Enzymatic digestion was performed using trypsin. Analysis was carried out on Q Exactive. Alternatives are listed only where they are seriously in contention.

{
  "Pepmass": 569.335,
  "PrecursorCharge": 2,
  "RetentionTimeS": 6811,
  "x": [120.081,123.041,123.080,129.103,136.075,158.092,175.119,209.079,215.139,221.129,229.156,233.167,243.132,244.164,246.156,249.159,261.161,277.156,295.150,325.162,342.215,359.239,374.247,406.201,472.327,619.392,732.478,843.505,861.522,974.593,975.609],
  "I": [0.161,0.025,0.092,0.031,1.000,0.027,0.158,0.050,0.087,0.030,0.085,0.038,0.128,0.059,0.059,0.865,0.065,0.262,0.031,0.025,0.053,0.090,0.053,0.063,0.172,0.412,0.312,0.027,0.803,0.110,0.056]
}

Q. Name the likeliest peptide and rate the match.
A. YLELFLLAR
ID confidence: near certain, 99%
Next best: -

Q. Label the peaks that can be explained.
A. y1 at 175.119, y2 at 246.156, y3 at 359.239, y4 at 472.327, y5 at 619.392, y6 at 732.478, y7 at 861.522, y8 at 974.593, b2 at 277.156, b3 at 406.201, y1-NH3 at 158.092, y3-NH3 at 342.215, y7-H2O at 843.505, a2 at 249.159, int(LE-CO) at 215.139, int(LF-CO) at 233.167, int(LE) at 243.132, int(LF) at 261.161, int(LFL) at 374.247, immonium F at 120.081, immonium Y at 136.075

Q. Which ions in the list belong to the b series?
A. b2 and b3.